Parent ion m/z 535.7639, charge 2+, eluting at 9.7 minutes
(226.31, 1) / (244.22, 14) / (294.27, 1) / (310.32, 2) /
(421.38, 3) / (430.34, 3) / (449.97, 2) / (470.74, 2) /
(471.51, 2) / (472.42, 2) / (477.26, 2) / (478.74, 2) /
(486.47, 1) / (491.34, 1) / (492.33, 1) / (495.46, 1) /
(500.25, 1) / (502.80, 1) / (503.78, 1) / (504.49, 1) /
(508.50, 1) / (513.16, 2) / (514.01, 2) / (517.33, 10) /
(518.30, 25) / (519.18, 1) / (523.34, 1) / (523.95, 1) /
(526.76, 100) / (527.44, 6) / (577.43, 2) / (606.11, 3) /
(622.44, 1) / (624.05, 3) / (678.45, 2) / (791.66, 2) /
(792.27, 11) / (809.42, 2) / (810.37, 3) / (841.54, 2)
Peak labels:
244.22  y2
421.38  y7²⁺
430.34  y4
526.76  parent-H2O²⁺
678.45  y6
809.42  b7-H2O
810.37  b7-NH3
841.54  y7
Sequences that fit: {"QTYTM[Oxidation]SVPK": "99%"}
Elemental formula: C46H75N11O16S | Calculated monoisotopic mass: 1069.5114 Da | Intensity explained: 57% | Bond coverage: 4 of 8 | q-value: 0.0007 | Stretches of unproven order: Q1-T2, T4-M5, S6-V7, P8-K9

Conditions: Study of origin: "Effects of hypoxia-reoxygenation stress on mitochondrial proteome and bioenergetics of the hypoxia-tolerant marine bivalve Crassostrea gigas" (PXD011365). Sample: Magallana gigas. Experimental condition: material: gill mitochondria. The digesting enzyme was trypsin. Method used for fragmentation: CID. Low-resolution MS/MS; allow 0.5 m/z on fragment masses.